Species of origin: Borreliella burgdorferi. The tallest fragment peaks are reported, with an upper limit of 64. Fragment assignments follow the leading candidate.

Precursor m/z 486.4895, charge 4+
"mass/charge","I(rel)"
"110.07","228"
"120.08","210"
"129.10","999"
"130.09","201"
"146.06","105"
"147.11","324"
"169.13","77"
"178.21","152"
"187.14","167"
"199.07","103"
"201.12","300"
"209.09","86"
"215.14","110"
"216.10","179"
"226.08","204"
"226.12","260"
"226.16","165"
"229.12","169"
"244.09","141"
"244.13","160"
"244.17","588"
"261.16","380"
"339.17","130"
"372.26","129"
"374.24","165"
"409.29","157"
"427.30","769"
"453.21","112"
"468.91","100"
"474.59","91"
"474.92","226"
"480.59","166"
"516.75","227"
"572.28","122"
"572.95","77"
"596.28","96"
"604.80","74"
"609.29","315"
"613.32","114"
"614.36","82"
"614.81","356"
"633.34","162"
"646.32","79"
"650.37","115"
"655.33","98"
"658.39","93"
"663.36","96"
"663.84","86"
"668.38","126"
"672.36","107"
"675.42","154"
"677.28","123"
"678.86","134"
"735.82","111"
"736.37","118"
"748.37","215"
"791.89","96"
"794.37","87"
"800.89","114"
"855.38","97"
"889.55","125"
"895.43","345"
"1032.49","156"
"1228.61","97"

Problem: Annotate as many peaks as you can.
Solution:
147.11,y1
261.16,y2
374.24,y3
633.34,y5
748.37,y6
895.43,y7
1032.49,y8
516.75,y8^2
1228.61,y10
614.81,y10^2
678.86,y11^2
736.37,y12^2
800.89,y13^2
572.28,y14^3
229.12,b2
735.82,b12^2
129.10,y1-18
130.09,y1-17
244.13,y2-17
791.89,y13-18^2
794.37,b7-18
201.12,a2
596.28,PVHFD internal
110.07,imm H
120.08,imm F

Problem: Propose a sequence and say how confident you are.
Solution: VENEDKPVHFDC(+57.02)VINK (secure)

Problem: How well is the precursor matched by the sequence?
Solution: Error in ppm: +1.8 (calculated m/z 486.4886).

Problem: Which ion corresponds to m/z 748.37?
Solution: m/z 748.37 represents y6, namely the last 6 residues (DCVINK), charge 1+.